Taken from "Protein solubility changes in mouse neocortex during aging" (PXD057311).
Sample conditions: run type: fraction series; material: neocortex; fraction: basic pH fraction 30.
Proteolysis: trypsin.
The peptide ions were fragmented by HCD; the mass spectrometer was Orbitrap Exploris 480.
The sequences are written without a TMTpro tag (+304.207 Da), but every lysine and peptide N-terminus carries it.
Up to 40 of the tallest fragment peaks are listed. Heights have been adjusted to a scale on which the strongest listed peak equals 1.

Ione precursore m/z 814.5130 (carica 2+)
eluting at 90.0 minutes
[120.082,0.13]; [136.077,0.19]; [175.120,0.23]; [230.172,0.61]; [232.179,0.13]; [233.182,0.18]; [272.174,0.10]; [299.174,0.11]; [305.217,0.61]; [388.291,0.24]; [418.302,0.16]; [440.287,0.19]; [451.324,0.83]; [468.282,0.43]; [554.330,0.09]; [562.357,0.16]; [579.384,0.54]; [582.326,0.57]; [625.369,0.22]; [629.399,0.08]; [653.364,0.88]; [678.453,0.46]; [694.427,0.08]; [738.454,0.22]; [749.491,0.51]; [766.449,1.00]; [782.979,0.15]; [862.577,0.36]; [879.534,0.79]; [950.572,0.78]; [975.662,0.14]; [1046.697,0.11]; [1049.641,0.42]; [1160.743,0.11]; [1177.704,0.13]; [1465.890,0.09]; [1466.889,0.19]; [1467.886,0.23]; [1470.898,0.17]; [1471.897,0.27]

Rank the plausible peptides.
  YNALLAVQK, 99%

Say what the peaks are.
766.449 b4; 653.364 b3; 451.324 y1; 879.534 b5; 950.572 b6; 305.217 intact tag; 582.326 b2; 579.384 y2; 749.491 y4; 678.453 y3; 468.282 b1; 1049.641 b7; 862.577 y5; 625.369 a3; 738.454 a4; 440.287 a1; 136.077 Y immonium; 562.357 y2-NH3; 975.662 y6; 1177.704 b8; 1160.743 y8; 1046.697 y7; 299.174 internal-NAL; 554.330 a2

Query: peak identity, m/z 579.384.
The ion at m/z 579.384 is y2, corresponding to the last 2 residues (QK), charge 1+.

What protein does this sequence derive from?
V-type proton ATPase subunit H (Atp6v1h, Q8BVE3), residues 450 to 458.